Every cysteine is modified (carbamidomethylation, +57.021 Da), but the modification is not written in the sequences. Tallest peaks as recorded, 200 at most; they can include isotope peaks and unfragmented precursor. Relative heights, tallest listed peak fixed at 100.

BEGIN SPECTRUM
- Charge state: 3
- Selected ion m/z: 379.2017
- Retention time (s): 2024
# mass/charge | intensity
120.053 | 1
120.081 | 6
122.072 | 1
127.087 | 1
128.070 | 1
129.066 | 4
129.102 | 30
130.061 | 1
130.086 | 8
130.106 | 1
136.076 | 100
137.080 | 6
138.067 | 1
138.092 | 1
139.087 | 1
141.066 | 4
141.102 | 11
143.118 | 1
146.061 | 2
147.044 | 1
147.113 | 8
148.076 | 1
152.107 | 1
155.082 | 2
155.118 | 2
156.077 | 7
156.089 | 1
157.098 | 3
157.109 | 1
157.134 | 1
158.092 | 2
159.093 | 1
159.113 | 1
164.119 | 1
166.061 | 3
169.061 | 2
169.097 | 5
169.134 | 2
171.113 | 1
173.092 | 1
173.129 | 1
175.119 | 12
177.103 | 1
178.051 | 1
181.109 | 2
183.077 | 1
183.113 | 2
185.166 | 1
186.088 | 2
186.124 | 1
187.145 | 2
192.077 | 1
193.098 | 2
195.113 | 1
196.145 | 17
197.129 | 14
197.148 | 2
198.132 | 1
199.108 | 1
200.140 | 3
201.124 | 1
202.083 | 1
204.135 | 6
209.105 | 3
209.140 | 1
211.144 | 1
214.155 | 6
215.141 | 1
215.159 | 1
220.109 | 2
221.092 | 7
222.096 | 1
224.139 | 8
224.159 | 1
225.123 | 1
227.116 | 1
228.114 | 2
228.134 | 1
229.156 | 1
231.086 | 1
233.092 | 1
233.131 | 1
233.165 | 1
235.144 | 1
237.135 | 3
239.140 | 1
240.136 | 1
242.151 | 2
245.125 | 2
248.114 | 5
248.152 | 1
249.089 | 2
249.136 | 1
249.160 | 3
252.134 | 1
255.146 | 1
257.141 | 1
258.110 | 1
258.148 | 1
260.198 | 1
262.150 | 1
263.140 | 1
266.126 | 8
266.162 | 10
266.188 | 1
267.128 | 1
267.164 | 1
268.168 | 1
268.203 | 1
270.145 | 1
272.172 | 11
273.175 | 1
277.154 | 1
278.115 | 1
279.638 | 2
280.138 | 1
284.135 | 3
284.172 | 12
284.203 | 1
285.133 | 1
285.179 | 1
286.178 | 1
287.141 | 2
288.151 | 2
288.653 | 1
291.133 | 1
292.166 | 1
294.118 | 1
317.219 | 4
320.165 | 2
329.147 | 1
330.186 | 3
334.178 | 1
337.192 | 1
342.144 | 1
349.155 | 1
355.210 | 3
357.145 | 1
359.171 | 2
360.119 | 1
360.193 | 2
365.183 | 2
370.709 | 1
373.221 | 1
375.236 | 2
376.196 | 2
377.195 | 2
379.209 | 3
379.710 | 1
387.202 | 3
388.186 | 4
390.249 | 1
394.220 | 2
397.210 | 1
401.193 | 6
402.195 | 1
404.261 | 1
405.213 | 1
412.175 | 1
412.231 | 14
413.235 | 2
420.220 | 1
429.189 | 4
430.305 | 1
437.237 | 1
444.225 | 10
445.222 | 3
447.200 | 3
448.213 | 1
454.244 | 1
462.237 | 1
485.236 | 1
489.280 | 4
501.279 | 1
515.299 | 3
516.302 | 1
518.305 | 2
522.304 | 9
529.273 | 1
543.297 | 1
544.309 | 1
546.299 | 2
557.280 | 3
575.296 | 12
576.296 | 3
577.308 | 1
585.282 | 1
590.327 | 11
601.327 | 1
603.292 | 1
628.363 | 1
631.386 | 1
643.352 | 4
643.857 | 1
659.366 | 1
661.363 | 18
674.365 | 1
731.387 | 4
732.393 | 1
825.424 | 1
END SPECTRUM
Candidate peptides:
1. QLYGVYGAHK (99%)
Monoisotopic mass: 1134.5822 Da; Error: +0.9 ppm; Intensity explained: 46%; Bond coverage: 8 of 9; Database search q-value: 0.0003; Protein match: Oligopeptidase F (pepF, Q73JD6); Protein positions: 245-254; Precursor neutral mass: 1134.583 Da; Residues whose order the peaks leave open: Q1-L2
Peak labels: y1-H2O (129.102) | y1-NH3 (130.086) | y1-H2O iso1 (130.106) | imm. Y (136.076) | imm. Y iso1 (137.080) | y1 (147.113) | a2 (214.155) | a2 iso1 (215.159) | b2-H2O (224.139) | b2-NH3 (225.123) | b2 (242.151) | int(GAH) (266.126) | y2-H2O (266.162) | int(GAH) iso1 (267.128) | y2-H2O iso1 (267.164) | y5-NH3^2 (279.638) | y5-NH3^2 iso1 (280.138) | y2 (284.172) | y2 iso1 (285.179) | y5^2 (288.151) | y5^2 iso1 (288.653) | int(LYG) (334.178) | y3 (355.210) | b3-H2O (387.202) | b3-NH3 (388.186) | y4-H2O (394.220) | b3 (405.213) | y4 (412.231) | y4 iso1 (413.235) | int(YGAH) (429.189) | b4-H2O (444.225) | b4 (462.237) | b5-H2O (543.297) | y5 (575.296) | y5 iso1 (576.296) | y6 (674.365) | y7 (731.387) | y7 iso1 (732.393)

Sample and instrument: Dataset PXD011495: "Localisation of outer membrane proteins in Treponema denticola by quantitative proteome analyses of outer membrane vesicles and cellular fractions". organism=Treponema denticola ATCC 35405. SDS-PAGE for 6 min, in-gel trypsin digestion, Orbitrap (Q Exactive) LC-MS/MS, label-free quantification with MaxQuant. Conditions of this sample: strain: ATCC 35405. Cleaved with trypsin. Tandem mass spectra were obtained on Q Exactive by means of HCD fragmentation.